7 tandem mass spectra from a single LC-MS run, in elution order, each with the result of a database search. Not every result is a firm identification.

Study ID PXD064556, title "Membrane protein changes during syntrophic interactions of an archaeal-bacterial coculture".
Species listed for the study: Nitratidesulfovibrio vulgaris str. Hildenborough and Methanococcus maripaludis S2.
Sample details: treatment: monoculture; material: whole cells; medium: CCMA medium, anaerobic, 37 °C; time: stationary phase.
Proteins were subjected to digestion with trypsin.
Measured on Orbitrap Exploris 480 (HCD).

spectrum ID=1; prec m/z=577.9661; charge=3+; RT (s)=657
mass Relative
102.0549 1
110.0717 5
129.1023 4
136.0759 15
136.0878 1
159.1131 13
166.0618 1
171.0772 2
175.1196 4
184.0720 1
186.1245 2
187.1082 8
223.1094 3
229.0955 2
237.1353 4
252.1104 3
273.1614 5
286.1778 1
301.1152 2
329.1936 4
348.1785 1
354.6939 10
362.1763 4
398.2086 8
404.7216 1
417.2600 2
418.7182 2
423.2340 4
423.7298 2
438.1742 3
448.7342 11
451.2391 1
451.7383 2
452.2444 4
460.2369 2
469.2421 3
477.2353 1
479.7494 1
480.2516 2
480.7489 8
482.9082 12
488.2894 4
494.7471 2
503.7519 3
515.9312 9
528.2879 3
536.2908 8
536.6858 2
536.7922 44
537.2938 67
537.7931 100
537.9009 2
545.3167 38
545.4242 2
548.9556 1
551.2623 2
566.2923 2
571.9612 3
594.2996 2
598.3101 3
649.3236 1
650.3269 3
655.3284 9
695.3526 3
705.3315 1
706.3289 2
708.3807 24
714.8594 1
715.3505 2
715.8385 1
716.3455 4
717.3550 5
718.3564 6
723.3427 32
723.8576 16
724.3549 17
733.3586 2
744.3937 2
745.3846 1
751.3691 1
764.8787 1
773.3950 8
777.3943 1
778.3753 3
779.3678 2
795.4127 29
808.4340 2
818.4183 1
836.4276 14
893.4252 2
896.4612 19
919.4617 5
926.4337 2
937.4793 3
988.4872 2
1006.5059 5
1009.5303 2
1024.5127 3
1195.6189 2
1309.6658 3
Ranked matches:
1) SVVHNGEITSYGANKR	99%
Calculated mass: 1730.8700 Da
Error: +3.7 ppm
Explained intensity: 56%
Bonds covered: 15 of 15
Protein: Glutamate synthase large subunit archaeal subunit 1 (MMP0080, Q6M138)
Fragment matches: E immonium (102.05), H immonium (110.07), Y immonium (136.08), a2 (159.11), y1 (175.12), b2 (187.11), int(VH) (237.14), int(HN) (252.11), y5^2 (273.16), b3 (286.18), int(NGE) (301.12), y6^2 (354.69), b7^2 (362.18), y7^2 (398.21), y3 (417.26), b8^2 (418.72), b4 (423.23), int(HNGE) (438.17), y8^2 (448.73), b9-H2O^2 (460.24), b9^2 (469.24), y13^3 (482.91), y4 (488.29), b10-H2O^2 (503.75), y14^3 (515.93), y5-NH3 (528.29), y5 (545.32), y15^3 (548.96), p-H2O^3 (571.96), b6 (594.30), y11^2 (598.31), b13-H2O^2 (649.32), y12^2 (655.33), a7 (695.35), b7-H2O (705.33), b7-NH3 (706.33), y6 (708.38), y13-H2O^2 (714.86), b14^2 (715.35), b7 (723.34), y13^2 (723.86), y13^2+i (724.35), y14-NH3^2 (764.88), y14^2 (773.40), y7-H2O (777.39), y7-NH3 (778.38), y7 (795.41), a8 (808.43), b8-H2O (818.42), b8 (836.43), y8 (896.46), b9-H2O (919.46), b9 (937.48), b10-H2O (1006.51), y9 (1009.53), b10 (1024.51), y11 (1195.62), y12 (1309.67)

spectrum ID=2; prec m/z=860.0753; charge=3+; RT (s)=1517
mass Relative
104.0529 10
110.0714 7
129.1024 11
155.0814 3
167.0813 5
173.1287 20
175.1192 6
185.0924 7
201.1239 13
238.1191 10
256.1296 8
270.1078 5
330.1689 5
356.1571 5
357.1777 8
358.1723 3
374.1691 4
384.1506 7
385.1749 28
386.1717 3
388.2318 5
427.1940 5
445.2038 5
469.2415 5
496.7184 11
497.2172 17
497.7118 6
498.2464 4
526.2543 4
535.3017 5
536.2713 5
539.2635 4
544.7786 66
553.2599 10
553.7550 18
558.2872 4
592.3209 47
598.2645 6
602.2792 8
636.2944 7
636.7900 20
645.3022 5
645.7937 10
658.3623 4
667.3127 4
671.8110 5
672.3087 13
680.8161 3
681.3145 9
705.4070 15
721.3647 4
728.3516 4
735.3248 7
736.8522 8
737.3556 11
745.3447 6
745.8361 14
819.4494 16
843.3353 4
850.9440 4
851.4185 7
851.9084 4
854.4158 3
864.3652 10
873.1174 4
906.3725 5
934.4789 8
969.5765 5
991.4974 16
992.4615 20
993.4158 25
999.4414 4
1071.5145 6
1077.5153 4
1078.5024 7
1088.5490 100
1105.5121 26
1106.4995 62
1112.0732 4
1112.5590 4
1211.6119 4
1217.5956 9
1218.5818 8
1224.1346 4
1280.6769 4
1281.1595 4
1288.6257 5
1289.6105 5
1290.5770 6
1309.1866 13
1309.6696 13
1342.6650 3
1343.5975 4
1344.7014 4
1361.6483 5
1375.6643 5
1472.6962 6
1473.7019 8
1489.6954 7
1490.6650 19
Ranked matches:
1) TVEMHHEQ(+0.98)LPSAEPGDNIGFNVR	95%
Calculated mass: 2577.1918 Da
Error: +4.8 ppm
Explained intensity: 70%
Bonds covered: 19 of 22
Protein: Elongation factor 1-alpha (tuf, Q6LXI1)
Fragment matches: M immonium (104.05), H immonium (110.07), int(PG) (155.08), int(PS-H2O) (167.08), a2 (173.13), y1 (175.12), int(PS) (185.09), b2 (201.12), int(PSA-H2O) (238.12), int(PSA) (256.13), int(PGD) (270.11), b3 (330.17), int(PGDN) (384.15), int(PSAE) (385.17), y3 (388.23), b8^2 (497.22), y4 (535.30), y10-NH3^2 (536.27), y10^2 (544.78), b9^2 (553.76), y5 (592.32), b5 (598.26), b10^2 (602.28), b11-H2O^2 (636.79), b11^2 (645.79), b12-H2O^2 (672.31), b12^2 (681.31), y6 (705.41), y14-NH3^2 (728.35), b6 (735.32), y14^2 (736.85), y14^2+i (737.36), b13^2 (745.84), y7 (819.45), b7 (864.37), y8 (934.48), y9 (991.50), b8 (993.42), y10-NH3 (1071.51), a9 (1078.50), y10 (1088.55), b9 (1106.50), y11 (1217.60), y12 (1288.63), p^2 (1289.61), b11 (1290.58), b12-H2O (1343.60), y13 (1375.66), b13 (1490.67)

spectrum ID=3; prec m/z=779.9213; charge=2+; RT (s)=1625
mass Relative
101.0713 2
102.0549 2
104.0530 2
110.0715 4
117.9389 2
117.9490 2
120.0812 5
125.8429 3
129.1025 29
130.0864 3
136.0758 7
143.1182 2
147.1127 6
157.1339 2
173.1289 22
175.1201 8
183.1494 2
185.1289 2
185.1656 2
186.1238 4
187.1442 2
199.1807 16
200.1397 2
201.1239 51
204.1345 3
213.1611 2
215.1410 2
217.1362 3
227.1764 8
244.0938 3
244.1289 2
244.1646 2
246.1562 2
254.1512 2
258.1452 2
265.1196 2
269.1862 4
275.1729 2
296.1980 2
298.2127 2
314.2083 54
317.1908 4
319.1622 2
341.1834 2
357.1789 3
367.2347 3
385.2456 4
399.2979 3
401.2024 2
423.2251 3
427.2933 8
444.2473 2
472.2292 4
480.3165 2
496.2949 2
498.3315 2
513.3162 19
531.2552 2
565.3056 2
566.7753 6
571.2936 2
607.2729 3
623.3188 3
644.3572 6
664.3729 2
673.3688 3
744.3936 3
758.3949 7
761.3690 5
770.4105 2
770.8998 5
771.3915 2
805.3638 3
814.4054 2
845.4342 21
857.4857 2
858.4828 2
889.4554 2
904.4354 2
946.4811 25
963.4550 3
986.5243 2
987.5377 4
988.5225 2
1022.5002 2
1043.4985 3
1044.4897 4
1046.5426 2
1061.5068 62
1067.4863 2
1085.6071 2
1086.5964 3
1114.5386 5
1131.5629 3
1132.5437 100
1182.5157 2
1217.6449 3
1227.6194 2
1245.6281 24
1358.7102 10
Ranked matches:
1) TVLIAN(+0.98)TSNMPVAAR	99%
Calculated mass: 1557.8185 Da
Error: +6.1 ppm
Explained intensity: 72%
Bonds covered: 12 of 14
Protein: A-type ATP synthase subunit A (atpA, Q6LYE7)
Fragment matches: M immonium (104.05), int(IA-CO) (157.13), a2 (173.13), y1 (175.12), int(IA) (185.13), int(VL-CO) (185.17), int(LI-CO) (199.18), b2 (201.12), int(VL) (213.16), int(LI) (227.18), y2 (246.16), b3-H2O (296.20), int(LIA) (298.21), b3 (314.21), y3 (317.19), a4 (399.30), int(IAN(+0.98)T) (401.20), b4 (427.29), b5-H2O (480.32), y5-NH3 (496.29), b5 (498.33), y5 (513.32), y10^2 (531.26), y11^2 (566.78), y12^2 (623.32), y6 (644.36), y7 (758.39), y8 (845.43), y9 (946.48), y10-H2O (1043.50), y10-NH3 (1044.49), y10 (1061.51), y11-H2O (1114.54), y11 (1132.54), y12-H2O (1227.62), y12 (1245.63), y13 (1358.71)

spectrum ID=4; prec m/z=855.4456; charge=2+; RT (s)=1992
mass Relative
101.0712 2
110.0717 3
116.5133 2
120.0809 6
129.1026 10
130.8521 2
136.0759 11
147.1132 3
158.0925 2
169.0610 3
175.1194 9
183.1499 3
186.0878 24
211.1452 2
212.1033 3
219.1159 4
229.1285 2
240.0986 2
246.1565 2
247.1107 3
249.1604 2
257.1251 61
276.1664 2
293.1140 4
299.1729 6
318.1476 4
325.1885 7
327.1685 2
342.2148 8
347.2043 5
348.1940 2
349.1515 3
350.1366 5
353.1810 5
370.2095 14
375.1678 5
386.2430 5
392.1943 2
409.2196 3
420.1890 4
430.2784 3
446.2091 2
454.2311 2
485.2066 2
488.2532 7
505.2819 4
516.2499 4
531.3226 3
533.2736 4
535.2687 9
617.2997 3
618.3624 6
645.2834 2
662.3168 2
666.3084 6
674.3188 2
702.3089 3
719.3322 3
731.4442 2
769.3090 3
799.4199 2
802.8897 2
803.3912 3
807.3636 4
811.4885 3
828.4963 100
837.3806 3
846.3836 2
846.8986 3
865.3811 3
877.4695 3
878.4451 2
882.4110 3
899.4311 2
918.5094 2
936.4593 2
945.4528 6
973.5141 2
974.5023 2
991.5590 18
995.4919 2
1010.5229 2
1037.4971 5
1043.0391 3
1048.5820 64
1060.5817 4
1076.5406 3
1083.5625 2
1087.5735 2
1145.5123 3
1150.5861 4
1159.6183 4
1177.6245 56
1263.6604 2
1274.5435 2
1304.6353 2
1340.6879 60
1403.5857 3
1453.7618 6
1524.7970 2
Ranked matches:
1) ANALYEGYPLSTALAR	99%
Calculated mass: 1708.8784 Da
Error: -1.0 ppm
Explained intensity: 72%
Bonds covered: 13 of 15
Protein: Argininosuccinate synthase (argG, P61527)
Fragment matches: Y immonium (136.08), a2 (158.09), b2-NH3 (169.06), y1 (175.12), int(PL-CO) (183.15), b2 (186.09), int(PL) (211.15), a3 (229.13), b3-NH3 (240.10), y2 (246.16), b3 (257.13), int(YE) (293.11), int(NAL) (299.17), int(GYP) (318.15), y3-NH3 (342.21), int(ALY) (348.19), int(YEG) (350.14), b4-NH3 (353.18), b4 (370.21), y4 (430.28), a5 (505.28), b5-NH3 (516.25), y5 (531.32), b5 (533.27), y6 (618.36), b6-NH3 (645.28), b6 (662.32), b7-NH3 (702.31), b7 (719.33), y7 (731.44), y8 (828.50), b8-NH3 (865.38), y9 (991.56), y10 (1048.58), y11-H2O (1159.62), y11 (1177.62), y12 (1340.69), y13 (1453.76), y14 (1524.80)

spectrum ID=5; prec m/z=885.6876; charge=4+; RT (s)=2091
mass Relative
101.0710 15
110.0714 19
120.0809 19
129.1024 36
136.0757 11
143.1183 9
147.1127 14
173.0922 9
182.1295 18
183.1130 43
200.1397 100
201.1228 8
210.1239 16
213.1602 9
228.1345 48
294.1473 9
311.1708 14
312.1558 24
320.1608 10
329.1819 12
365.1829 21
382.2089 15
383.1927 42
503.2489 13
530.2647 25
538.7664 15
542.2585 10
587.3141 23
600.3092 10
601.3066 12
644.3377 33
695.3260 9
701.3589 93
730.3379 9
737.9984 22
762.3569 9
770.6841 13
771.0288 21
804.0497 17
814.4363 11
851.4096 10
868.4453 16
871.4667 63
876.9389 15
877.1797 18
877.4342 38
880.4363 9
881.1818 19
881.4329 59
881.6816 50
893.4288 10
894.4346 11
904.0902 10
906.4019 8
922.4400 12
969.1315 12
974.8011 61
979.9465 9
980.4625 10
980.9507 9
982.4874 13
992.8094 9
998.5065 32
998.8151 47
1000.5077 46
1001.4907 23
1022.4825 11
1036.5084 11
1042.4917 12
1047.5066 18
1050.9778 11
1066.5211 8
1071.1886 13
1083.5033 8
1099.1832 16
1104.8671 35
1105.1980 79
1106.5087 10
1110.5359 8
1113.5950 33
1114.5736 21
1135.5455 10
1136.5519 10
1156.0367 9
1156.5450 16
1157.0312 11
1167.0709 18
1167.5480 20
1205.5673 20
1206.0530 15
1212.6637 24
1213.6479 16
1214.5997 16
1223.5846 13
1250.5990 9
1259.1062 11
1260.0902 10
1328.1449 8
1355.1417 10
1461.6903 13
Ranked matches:
1) QVTAFAPGNHAINFIDEHDEVVIEGIGGPSGQAK and a sodium ion in place of a proton (+21.982 Da), position not fixed by the fragments	90%
Protein: Small ribosomal subunit protein uS12 (rps12, Q6LXI4)
Fragment matches: a1 (101.07), H immonium (110.07), F immonium (120.08), y1-H2O (129.10), y1 (147.11), int(TA) (173.09), a2 (200.14), y2-NH3 (201.12), b2-H2O (210.12), int(VI) (213.16), b2 (228.13), b3-H2O (311.17), b3-NH3 (312.16), int(TAF) (320.16), b3 (329.18), b4-H2O (382.21), b4-NH3 (383.19), b10-H2O^2 (503.25), b5-NH3 (530.26), b11-H2O^2 (538.77), y6 (587.31), b6-H2O (600.31), b6-NH3 (601.31), y7 (644.34), y8 (701.36), y9 (814.44), b9-H2O (868.45), y10 (871.47), p-H2O^4 (881.18), p-NH3^4 (881.43), p-NH3^4+i (881.68), y18^2 (922.44), y28^3 (974.80), y19^2 (979.95), y11-H2O (982.49), y11 (1000.51), y20^2 (1036.51), y30^3 (1047.51), y31^3 (1071.19), y32^3 (1104.87), y32^3+i (1105.20), b20-NH3^2 (1106.51), y12 (1113.60), b21-NH3^2 (1156.04), b21-NH3^2+i (1156.55), y22^2 (1167.07), b22-NH3^2 (1205.57), y13 (1212.66), y23-H2O^2 (1214.60), y23^2 (1223.58), y24-NH3^2 (1250.60), y24^2 (1259.11), b25-NH3^2 (1355.14), y28^2 (1461.69)

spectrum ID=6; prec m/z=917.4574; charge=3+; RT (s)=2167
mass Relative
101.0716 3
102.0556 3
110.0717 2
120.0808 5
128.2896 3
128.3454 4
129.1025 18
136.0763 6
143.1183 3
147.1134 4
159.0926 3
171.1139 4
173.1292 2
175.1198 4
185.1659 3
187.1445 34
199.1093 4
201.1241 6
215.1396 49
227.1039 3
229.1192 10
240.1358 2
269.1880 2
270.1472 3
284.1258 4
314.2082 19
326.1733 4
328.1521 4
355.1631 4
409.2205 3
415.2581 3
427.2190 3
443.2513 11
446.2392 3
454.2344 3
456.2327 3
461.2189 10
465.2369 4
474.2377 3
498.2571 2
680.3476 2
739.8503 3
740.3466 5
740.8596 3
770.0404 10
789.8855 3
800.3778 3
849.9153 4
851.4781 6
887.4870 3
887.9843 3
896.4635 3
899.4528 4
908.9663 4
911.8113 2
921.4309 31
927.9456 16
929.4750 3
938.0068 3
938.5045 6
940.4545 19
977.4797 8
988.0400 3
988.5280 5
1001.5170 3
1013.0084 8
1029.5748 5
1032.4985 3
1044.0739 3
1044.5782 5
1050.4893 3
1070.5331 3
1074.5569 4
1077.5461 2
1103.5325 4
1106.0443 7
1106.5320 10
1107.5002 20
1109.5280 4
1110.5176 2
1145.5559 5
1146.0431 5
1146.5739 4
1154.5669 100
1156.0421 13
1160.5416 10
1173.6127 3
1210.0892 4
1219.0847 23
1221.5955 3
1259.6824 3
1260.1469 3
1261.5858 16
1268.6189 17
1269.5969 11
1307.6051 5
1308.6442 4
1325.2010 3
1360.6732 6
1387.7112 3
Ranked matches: not identified

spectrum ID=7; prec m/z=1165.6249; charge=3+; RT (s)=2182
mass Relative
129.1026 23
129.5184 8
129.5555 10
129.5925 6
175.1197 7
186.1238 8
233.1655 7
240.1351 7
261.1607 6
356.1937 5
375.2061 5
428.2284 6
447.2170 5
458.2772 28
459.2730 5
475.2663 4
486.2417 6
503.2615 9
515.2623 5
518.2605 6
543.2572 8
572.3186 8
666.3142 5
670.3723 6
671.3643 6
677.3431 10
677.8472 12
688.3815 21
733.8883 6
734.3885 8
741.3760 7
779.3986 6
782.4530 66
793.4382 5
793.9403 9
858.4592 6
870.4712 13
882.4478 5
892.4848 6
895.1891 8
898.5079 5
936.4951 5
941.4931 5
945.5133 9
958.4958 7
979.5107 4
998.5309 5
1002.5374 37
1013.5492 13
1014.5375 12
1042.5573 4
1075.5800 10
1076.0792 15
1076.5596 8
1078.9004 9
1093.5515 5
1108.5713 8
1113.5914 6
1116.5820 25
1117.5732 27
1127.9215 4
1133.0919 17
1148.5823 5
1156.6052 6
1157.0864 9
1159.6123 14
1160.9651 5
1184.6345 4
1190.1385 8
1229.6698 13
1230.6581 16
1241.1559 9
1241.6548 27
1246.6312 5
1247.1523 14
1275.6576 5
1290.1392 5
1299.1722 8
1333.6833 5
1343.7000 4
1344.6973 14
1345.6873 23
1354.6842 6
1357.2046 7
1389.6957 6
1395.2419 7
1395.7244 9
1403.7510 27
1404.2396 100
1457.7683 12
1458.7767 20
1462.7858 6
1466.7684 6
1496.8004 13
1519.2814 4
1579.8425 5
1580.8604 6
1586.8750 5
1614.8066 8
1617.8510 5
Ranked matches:
1) IFNGAGKPLDGGPEIIAEEKLDIN(+0.98)GYPLNPVSR	85%
Calculated mass: 3493.8093 Da
Error: +12.5 ppm
Explained intensity: 65%
Bonds covered: 23 of 32
Protein: A-type ATP synthase subunit B (atpB, Q6LYE6)
Fragment matches: y1 (175.12), int(GK) (186.12), a2 (233.17), b2 (261.16), b3 (375.21), y4 (458.28), a5 (475.27), b5-NH3 (486.24), b5 (503.26), b6-NH3 (543.26), y5 (572.32), b7-H2O (670.37), b7-NH3 (671.36), b14^2 (677.34), b14^2+i (677.85), b7 (688.38), b15^2 (733.89), b15^2+i (734.39), y7 (782.45), y14^2 (793.94), y15^2 (858.46), b9 (898.51), y8 (945.51), y17^2 (958.50), y9 (1002.54), b10 (1013.55), b21^2 (1075.58), b21^2+i (1076.08), y31^3 (1078.90), y10 (1117.57), y32^3 (1127.92), b22^2 (1133.09), p-H2O^3 (1159.61), y21^2 (1184.63), y11 (1230.66), y23^2 (1241.65), b24^2 (1247.15), b25^2 (1275.66), y24-H2O^2 (1290.14), y24^2 (1299.17), y12 (1345.69), b26^2 (1357.20), y26-H2O^2 (1395.24), y26-NH3^2 (1395.72), y26^2 (1404.24), y13 (1458.78), b15 (1466.77), y28^2 (1496.80), b29^2 (1519.28), b16 (1579.84), y14 (1586.88), y31^2 (1617.85)